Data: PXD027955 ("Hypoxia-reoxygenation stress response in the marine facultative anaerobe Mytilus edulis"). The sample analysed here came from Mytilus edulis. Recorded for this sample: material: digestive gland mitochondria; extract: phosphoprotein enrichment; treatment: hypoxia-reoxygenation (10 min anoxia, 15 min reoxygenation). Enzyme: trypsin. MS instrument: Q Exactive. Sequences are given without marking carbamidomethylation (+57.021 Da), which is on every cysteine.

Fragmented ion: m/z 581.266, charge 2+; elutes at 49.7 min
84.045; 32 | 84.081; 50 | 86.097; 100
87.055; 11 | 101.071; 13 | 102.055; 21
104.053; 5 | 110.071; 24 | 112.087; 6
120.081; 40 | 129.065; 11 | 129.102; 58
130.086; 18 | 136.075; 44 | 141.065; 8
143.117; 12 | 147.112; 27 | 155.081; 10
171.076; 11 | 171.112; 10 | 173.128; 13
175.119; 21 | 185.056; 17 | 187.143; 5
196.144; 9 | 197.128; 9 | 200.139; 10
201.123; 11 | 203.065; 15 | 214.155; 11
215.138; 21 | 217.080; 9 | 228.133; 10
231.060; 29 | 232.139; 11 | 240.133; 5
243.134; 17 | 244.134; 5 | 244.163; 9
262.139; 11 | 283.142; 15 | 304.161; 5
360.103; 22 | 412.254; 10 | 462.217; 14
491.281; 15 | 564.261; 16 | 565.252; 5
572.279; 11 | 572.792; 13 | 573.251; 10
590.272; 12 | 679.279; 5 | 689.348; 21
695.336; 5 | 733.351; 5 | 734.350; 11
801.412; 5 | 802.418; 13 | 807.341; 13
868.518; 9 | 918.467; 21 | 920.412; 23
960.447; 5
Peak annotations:
mz,ion
147.11,y1 +K
262.14,y2 +D
462.22,y4 +AE
590.27,y5 +Q
689.35,y6 +V
231.06,b2 +DD
360.10,b3 +E
129.10,y1-H2O
130.09,y1-NH3
573.25,y5-NH3
203.07,a2
412.25,int(LVQA)
84.05,imm E-H2O
84.08,imm K-NH3
86.10,imm L/I
101.07,imm Q
102.06,imm E
Top hit: DDELVQAEDK
Probability: 0.99
PTMs: none
Elemental formula: C47H76N12O22
Explained intensity: 44%
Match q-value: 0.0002